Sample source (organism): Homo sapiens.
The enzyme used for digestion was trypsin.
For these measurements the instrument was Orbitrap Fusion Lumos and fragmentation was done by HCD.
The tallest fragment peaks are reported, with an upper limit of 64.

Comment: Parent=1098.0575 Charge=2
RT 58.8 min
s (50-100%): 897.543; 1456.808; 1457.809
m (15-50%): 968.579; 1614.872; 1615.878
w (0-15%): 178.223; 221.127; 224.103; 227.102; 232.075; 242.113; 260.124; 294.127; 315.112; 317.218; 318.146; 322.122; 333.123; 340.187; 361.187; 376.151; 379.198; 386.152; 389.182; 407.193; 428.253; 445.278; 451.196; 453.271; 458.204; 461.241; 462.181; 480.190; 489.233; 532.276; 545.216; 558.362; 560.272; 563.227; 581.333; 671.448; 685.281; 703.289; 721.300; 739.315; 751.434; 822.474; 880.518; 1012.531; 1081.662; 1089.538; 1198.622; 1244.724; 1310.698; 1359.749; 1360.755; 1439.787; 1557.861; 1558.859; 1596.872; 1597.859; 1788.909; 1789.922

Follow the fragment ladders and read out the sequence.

Converting the precursor at m/z 1098.0575 (2+) to neutral mass gives 2194.100 Da.

The y ions, taken from the C-terminus, build up from water plus a proton (19.018):
y ion 317.218: +298.200 = residues left unassigned
y ion 445.278: +128.060 = Q
y ion 558.362: +113.084 = L/I
y ion 671.448: +113.086 = L/I
y ion 897.543: +226.095 = tentatively E + P, order unknown
y ion 968.579: +71.036 = A
y ion 1081.662: +113.083 = L/I
y ion 1244.724: +163.062 = Y
y ion 1359.749: +115.025 = D
y ion 1456.808: +97.059 = P
y ion 1557.861: +101.053 = T
y ion 1614.872: +57.011 = G
y ion 1788.909: +174.037 = residues left unassigned
Delta (MH+ - last y): 406.20 = residues left unassigned

b ladder as read from the N-terminus, with a proton (1.007) as the base:
b ion 260.124: +259.117 = tentatively C(+57.02) + V, or K + M, or M + Q, order unknown
b ion 407.193: +147.069 = F
b ion 739.315: +332.122 = residues left unassigned

The steps fix {259.117}F{174.037}GTPDYLA{226.095}LLQ{298.200}, where a mass stands for residues that they leave open. Read L as L or I.

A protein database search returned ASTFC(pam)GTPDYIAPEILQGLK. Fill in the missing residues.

The gap of 259.117 is AST, calculated 259.117.
The gap of 174.037 is C(pam), calculated 174.046.
The gap of 226.095 is PE, calculated 226.095.
The gap of 298.200 is GLK, calculated 298.200.
Calculated mass 2194.098 Da; observed 2194.100 Da.

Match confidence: 90%
What each peak is:
- 317.218: y3 +GLK
- 445.278: y4 +Q
- 558.362: y5 +L
- 671.448: y6 +I
- 897.543: y8 +PE
- 968.579: y9 +A
- 1081.662: y10 +I
- 1244.724: y11 +Y
- 1359.749: y12 +D
- 1456.808: y13 +P
- 1557.861: y14 +T
- 1614.872: y15 +G
- 1788.909: y16 +C(pam)
- 260.124: b3 +AST
- 407.193: b4 +F
- 739.315: b7 +C(pam)GT
- 428.253: y4-NH3
- 880.518: y8-NH3
- 1439.787: y13-NH3
- 1596.872: y15-H2O
- 1597.859: y15-NH3
- 242.113: b3-H2O
- 389.182: b4-H2O
- 563.227: b5-H2O
- 721.300: b7-H2O
- 379.198: a4
- 1089.538: p-NH3^2
- 227.102: int(PE)
- 232.075: int(C(pam)G)
- 294.127: int(FC(pam)-CO)
- 315.112: int(C(pam)GT-H2O)
- 322.122: int(FC(pam))
- 333.123: int(C(pam)GT)
- 340.187: int(PEI)
- 376.151: int(PDY)
- 453.271: int(PEIL)
- 480.190: int(TFC(pam)G)
- 489.233: int(PDYI)
- 560.272: int(PDYIA)
- 581.333: int(PEILQ)
- 1360.755: y12+i
- 1457.809: y13+i
- 1558.859: y14+i
- 1615.878: y15+i
- 1789.922: y16+i